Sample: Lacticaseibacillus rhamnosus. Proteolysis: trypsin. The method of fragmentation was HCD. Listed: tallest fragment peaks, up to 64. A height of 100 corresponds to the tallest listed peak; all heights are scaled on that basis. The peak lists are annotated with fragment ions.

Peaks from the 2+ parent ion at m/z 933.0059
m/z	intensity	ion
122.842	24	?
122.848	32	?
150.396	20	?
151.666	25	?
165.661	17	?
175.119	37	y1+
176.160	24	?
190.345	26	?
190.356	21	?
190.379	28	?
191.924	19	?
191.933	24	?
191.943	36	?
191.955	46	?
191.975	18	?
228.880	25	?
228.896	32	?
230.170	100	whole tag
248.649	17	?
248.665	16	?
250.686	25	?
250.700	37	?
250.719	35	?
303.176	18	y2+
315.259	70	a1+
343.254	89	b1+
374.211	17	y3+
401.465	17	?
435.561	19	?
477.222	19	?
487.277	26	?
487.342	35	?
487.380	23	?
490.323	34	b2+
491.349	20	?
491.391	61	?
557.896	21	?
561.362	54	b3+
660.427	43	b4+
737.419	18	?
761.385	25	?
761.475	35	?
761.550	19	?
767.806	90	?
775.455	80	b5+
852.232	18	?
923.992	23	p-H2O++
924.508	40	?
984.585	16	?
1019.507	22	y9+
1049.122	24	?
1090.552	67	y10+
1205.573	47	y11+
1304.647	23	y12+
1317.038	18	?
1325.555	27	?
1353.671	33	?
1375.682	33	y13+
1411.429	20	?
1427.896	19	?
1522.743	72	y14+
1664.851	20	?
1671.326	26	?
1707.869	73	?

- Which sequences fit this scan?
  (tmt)-IFAVDATQTVSEAQR (99%)

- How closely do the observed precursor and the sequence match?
  Calculation gives m/z 933.0019, hence an error of +4.2 ppm.

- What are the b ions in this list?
  b1, b2, b3, b4 and b5.

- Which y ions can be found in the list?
  y1, y2, y3, y9, y10, y11, y12, y13 and y14.